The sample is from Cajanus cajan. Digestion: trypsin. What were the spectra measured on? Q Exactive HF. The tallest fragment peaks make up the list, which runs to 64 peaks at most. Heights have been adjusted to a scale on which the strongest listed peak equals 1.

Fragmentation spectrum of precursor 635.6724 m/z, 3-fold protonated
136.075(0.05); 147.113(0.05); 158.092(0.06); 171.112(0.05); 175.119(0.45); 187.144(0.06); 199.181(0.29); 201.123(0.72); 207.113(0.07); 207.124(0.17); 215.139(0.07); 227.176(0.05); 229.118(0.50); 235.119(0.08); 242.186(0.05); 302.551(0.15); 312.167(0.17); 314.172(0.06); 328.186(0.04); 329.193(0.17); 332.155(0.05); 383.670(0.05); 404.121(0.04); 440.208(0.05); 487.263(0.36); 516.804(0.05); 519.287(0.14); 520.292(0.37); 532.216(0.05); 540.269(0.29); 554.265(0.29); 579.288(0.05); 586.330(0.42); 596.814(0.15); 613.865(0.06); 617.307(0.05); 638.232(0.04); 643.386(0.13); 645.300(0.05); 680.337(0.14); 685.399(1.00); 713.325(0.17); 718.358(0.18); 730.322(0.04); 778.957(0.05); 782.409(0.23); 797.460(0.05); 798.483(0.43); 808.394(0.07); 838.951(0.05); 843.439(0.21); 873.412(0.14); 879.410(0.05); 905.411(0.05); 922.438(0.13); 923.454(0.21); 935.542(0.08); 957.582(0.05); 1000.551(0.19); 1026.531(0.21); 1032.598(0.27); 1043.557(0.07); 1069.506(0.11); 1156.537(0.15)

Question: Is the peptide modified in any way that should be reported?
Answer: Yes. To report: carbamidomethylation on C7.

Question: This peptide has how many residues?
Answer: 17 residues in total.

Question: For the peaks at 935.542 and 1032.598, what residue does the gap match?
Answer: Difference 97.056, in line with proline (P) (residue mass 97.053).

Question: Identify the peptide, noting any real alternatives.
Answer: DLLKNEC(+57.02)PHIVVGTPGR
Chance of being right: 99%

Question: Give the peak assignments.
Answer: 158.09 [y1-NH3]; 175.12 [y1]; 199.18 [int(LL-CO)]; 201.12 [a2]; 207.11 [y4-NH3^2+]; 207.12 [int(PH-CO)]; 227.18 [int(LL)]; 229.12 [b2]; 235.12 [int(PH)]; 242.19 [int(LK)]; 312.17 [y3-NH3]; 329.19 [y3]; 404.12 [int(NEC(+57.02))]; 487.26 [y5]; 516.80 [y10^2+]; 532.22 [int(KNEC(+57.02))]; 554.27 [b9^2+]; 586.33 [y6]; 596.81 [y11^2+]; 685.40 [y7]; 718.36 [y13^2+]; 782.41 [y14^2+]; 798.48 [y8]; 838.95 [y15^2+]; 873.41 [b7]; 935.54 [y9]; 1032.60 [y10]

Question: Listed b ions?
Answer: b2, b7 and b9.

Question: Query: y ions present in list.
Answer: y1, y3, y5, y6, y7, y8, y9, y10, y11, y13, y14 and y15.

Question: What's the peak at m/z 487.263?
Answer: The ion y5 accounts for m/z 487.263: the last 5 residues (GTPGR), charge 1+.